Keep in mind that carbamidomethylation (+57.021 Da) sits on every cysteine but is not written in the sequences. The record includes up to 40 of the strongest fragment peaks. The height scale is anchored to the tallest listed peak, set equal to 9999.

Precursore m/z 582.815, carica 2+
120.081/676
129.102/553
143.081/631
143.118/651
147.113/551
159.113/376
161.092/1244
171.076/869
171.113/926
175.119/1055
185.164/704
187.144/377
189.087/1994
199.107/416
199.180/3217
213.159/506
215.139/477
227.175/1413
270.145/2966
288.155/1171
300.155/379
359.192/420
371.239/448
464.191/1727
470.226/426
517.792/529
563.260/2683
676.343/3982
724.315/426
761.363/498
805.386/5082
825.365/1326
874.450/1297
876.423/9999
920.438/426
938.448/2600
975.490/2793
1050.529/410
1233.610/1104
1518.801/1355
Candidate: LILTM(+15.99)DDLSK
Estimated confidence: 90%
Mods: oxidation on M5
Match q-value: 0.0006
Precursor neutral mass: 1163.615 Da
Order not fixed by the main ion series: M5-S9
Interpreted peaks:
mz,ion
129.102,y1-H2O
147.113,y1
199.180,a2
227.175,b2
724.315,y6
761.363,y7-CH4SO
825.365,y7
874.450,y8-CH4SO
920.438,y8-H2O
938.448,y8

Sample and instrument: Sample source (organism): Nicotiana benthamiana. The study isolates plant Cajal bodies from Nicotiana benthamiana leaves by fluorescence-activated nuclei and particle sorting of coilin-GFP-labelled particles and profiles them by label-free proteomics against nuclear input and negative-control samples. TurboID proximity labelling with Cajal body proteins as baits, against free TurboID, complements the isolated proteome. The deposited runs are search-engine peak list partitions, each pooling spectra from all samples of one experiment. Sample details: material: leaf nuclear fractions and isolated Cajal bodies; extract: fluorescence-activated sorted nuclei and particles, crosslink reversed; method: label-free, Orbitrap Exploris 480, top20 HCD; pooled peak list. The enzyme used for digestion was trypsin. The software merged each recognised isotope cluster into one peak at charge 1.